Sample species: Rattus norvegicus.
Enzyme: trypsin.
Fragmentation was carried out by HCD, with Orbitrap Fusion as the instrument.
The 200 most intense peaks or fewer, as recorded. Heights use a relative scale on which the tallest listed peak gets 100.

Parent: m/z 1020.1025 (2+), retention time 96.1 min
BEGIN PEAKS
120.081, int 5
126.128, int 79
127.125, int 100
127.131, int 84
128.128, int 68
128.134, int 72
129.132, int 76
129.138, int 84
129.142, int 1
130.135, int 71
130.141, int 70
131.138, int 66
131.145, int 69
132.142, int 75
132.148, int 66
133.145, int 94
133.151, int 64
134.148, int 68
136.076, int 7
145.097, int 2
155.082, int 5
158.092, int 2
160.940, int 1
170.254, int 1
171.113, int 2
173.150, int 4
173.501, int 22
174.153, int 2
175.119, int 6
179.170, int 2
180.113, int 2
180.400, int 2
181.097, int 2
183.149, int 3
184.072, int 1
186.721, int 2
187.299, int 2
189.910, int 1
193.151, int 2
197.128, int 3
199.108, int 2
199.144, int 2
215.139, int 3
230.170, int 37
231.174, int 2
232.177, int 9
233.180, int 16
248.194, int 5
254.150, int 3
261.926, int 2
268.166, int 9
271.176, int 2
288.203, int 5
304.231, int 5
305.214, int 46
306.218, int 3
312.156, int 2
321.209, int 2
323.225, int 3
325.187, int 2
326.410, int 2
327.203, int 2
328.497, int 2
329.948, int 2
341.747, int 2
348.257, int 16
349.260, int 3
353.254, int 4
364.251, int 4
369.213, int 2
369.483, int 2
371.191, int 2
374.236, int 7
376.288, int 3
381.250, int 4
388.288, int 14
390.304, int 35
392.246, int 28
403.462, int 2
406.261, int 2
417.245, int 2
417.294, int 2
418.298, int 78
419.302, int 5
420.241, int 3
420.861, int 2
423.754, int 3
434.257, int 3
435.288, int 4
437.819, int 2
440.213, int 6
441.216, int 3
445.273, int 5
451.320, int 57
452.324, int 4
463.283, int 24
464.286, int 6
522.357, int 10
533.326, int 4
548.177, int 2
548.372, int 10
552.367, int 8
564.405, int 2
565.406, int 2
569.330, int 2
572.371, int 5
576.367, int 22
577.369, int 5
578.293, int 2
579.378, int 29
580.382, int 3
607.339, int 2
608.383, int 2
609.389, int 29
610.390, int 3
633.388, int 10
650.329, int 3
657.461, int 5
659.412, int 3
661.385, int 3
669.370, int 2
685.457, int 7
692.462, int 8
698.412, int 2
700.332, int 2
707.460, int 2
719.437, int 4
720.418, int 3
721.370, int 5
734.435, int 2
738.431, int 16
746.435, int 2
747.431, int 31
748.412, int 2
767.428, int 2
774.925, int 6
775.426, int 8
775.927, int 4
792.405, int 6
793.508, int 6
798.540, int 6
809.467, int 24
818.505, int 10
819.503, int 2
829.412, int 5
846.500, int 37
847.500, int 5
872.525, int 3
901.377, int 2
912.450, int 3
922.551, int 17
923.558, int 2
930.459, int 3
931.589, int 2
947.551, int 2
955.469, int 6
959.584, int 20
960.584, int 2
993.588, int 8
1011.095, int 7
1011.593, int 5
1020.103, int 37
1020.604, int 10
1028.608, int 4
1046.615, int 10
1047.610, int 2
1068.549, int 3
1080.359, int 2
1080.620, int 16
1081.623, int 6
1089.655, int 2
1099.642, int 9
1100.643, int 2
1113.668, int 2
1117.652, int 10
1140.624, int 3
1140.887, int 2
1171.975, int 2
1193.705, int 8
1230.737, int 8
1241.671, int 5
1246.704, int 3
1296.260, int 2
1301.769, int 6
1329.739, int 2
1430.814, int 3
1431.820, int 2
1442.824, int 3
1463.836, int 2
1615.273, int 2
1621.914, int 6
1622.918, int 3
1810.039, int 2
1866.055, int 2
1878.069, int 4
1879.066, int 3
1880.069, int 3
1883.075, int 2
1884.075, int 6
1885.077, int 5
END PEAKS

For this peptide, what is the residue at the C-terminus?
Lysine, K.

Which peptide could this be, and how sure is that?
[TMTpro]-LPGLITSMETIGAK[TMTpro]
Confidence: very high

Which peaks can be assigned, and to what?
126.13 → reporter
127.13 → reporter
127.13 → reporter
128.13 → reporter
128.13 → reporter
129.13 → reporter
129.14 → reporter
129.14 → reporter
130.14 → reporter
130.14 → reporter
131.14 → reporter
131.15 → reporter
132.14 → reporter
132.15 → reporter
133.15 → reporter
133.15 → reporter
134.15 → reporter
268.17 → internal PGL
305.21 → whole tag
306.22 → whole tag isotope
381.25 → internal PGLI
390.30 → a1
418.30 → b1
419.30 → b1 isotope
451.32 → y1
452.32 → y1 isotope
522.36 → y2
569.33 → internal PGLITS
572.37 → b3
579.38 → y3
580.38 → y3 isotope
657.46 → a4
669.37 → y10-NH3^2+
685.46 → b4
692.46 → y4
793.51 → y5
798.54 → b5
922.55 → y6
923.56 → y6 isotope
1011.10 → prec-H2O^2+
1011.59 → prec-H2O^2+ isotope
1020.10 → prec^2+
1020.60 → prec^2+ isotope
1099.64 → b8-H2O
1100.64 → b8-H2O isotope
1117.65 → b8
1140.62 → y8
1241.67 → y9
1246.70 → b9
1329.74 → b10-H2O
1442.82 → b11-H2O
1621.91 → y13
1622.92 → y13 isotope

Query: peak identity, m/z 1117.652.
The ion b8 gives the peak at m/z 1117.652; it corresponds to the first 8 residues (LPGLITSM), charge 1+.

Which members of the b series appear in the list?
b1, b3, b4, b5, b8 and b9.

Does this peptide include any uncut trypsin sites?
Count: 0.